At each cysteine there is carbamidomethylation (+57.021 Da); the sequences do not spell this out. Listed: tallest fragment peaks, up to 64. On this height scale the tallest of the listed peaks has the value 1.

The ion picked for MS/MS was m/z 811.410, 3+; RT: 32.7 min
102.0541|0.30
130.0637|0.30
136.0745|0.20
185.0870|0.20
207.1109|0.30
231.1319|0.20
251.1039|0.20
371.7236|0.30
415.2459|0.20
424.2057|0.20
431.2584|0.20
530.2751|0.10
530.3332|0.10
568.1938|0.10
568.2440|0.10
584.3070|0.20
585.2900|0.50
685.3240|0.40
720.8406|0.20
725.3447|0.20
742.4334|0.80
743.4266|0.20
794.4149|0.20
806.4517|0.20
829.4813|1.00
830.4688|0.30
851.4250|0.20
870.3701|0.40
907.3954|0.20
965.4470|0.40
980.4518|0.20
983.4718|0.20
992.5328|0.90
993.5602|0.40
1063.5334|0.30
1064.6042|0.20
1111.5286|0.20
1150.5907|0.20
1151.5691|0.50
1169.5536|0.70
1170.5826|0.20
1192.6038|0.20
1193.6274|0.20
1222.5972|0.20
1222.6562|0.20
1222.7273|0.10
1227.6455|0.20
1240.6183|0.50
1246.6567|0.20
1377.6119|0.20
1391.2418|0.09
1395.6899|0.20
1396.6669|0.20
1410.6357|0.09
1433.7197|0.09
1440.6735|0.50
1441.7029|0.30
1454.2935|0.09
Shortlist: {"EFLVEHDIWAEAYSPLTQGVK": 0.90}
Mods: none
Order taken from the database: E1-I8, P15-T17, Q18-K21
Marked peaks: a1 102.0541, immonium Y 136.0745, y7 2+ 371.7236, y8 2+ 415.2459, y4 431.2584, b9 2+ 585.2900, b11 2+ 685.3240, b12 2+ 720.8406, y7 742.4334, y8 829.4813, b8 983.4718, y9 992.5328, b9-H2O 1151.5691, b9 1169.5536, y11 1192.6038, b10-H2O 1222.5972, b10 1240.6183, b12 1440.6735

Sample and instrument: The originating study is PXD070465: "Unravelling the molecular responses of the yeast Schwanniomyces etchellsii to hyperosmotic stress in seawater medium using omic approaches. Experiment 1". The sample: organism: Schwanniomyces etchellsii; strain: CECT 11406; material: yeast cells. Proteins were subjected to digestion with trypsin. MS instrument: TripleTOF 6600+.